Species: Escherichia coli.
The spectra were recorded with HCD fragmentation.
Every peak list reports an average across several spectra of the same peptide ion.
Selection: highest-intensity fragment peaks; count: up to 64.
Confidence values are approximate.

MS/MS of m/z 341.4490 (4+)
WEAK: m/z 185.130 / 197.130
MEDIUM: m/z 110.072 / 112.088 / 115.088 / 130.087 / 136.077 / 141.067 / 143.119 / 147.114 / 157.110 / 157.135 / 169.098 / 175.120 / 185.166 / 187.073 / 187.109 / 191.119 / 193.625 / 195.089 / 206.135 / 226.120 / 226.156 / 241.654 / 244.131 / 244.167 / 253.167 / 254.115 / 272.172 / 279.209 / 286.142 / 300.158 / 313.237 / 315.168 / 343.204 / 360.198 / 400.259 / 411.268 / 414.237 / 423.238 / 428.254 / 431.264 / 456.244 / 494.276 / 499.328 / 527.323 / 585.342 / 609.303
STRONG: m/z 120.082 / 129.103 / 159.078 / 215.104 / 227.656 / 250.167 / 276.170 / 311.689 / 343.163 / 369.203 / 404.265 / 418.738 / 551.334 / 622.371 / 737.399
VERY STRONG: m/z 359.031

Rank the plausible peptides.
VKDAIVDAFTRK, probability 99%

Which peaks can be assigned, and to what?
* 112.088 = imm R-NH3
* 120.082 = imm F
* 129.103 = y1-H2O+
* 130.087 = y1-NH3+
* 147.114 = y1+
* 276.170 = y4++
* 286.142 = internal-VDA
* 300.158 = internal-DAI
* 311.689 = y5++
* 315.168 = internal-KDA
* 343.204 = b3+
* 360.198 = y6-H2O++
* 369.203 = y6++
* 404.265 = y3+
* 414.237 = b4+
* 418.738 = y7++
* 428.254 = internal-KDAI
* 499.328 = a5+
* 527.323 = b5+
* 551.334 = y4+
* 622.371 = y5+
* 737.399 = y6+

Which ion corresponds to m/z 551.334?
m/z 551.334 is labelled y4+, which refers to the last 4 residues (FTRK), charge 1+.